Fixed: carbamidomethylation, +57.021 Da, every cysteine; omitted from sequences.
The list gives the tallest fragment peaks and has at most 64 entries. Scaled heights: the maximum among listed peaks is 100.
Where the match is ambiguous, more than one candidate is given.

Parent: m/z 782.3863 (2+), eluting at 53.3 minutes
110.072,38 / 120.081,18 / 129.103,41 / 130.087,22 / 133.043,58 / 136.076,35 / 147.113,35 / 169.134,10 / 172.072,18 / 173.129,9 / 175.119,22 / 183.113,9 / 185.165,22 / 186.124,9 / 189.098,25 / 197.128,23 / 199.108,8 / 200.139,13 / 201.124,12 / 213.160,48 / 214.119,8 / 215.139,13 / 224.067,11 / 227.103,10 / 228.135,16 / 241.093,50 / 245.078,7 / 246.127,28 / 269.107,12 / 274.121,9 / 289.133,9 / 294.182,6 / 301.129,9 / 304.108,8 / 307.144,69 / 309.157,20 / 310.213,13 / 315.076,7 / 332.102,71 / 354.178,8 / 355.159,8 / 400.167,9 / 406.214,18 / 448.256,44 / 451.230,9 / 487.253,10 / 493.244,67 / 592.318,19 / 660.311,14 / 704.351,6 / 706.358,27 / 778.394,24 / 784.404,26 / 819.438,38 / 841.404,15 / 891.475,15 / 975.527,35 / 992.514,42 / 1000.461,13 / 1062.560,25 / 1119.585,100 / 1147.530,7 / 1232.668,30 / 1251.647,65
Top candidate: GNCLGSGVLNVSVCK
How sure: 99%
Precursor mass error: +2.3 ppm; Cleavages seen: 12 of 14; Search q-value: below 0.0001; Residues whose order the peaks leave open: G1-N2, G7-V8
Ion assignments: 147.113 (y1); 307.144 (y2); 406.214 (y3); 493.244 (y4); 592.318 (y5); 706.358 (y6); 819.438 (y7); 975.527 (y9); 1062.560 (y10); 1119.585 (y11); 1232.668 (y12); 172.072 (b2); 332.102 (b3); 129.103 (y1-H2O); 130.087 (y1-NH3); 289.133 (y2-H2O); 315.076 (b3-NH3); 304.108 (a3); 133.043 (C(cam) immonium)

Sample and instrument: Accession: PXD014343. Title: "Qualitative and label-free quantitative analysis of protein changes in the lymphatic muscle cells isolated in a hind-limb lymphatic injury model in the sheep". The sample was prepared from Ovis aries. Conditions of this sample: material: primary lymphatic muscle cells (cultured); medium: DMEM high glucose with 10% fetal bovine serum; pooling: cells pooled from three sheep by leg of origin. The protease here was trypsin. The data come from Q Exactive.